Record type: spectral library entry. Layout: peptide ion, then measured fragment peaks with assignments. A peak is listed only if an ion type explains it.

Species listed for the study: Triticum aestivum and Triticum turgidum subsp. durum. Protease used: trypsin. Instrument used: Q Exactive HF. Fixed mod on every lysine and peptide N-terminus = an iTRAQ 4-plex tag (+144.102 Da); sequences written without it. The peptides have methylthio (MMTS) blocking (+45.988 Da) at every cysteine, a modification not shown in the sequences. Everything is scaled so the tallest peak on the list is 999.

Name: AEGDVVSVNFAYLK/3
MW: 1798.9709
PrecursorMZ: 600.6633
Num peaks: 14
120.08 380 immonium F
136.08 337 immonium Y
145.11 326 whole tag
291.21 999 y1
404.30 475 y2
517.24 919 b4
567.36 345 y3
616.30 776 b5
638.39 426 y4
715.36 360 b6
784.39 512 b7-H2O
802.41 162 b7
899.49 110 y6
1015.51 201 b9
ID confidence: 0.99